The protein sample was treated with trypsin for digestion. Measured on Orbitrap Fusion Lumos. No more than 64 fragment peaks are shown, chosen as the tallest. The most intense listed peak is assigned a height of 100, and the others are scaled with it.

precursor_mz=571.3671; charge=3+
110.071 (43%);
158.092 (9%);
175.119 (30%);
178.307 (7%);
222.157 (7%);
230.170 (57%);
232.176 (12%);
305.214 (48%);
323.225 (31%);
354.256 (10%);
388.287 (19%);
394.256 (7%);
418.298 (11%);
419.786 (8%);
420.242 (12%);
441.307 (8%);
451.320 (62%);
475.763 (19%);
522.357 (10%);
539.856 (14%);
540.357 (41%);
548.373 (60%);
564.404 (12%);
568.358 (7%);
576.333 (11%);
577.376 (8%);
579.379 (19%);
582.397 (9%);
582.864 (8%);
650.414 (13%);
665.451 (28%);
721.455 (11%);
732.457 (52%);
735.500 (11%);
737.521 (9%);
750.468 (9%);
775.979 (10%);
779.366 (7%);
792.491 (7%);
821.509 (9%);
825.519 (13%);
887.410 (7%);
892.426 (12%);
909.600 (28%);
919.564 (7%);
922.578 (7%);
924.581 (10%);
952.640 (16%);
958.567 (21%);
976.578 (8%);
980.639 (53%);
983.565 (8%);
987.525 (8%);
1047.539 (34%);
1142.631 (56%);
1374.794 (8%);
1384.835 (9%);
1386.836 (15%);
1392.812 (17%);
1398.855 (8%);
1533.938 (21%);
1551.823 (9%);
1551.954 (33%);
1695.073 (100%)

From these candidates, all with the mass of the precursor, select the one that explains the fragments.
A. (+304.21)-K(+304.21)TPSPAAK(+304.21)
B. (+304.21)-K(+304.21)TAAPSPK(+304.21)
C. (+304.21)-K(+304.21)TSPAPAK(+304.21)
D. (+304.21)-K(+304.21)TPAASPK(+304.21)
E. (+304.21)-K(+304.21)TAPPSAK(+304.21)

Selected: B, (+304.21)-K(+304.21)TAAPSPK(+304.21).

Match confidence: 99%
Fragment matches: 451.320 = y1 | 548.373 = y2 | 732.457 = y4 | 737.521 = b1 | 419.786 = b2^2 | 909.600 = b3 | 980.639 = b4 | 582.864 = b6^2 | 952.640 = a4 | 305.214 = whole tag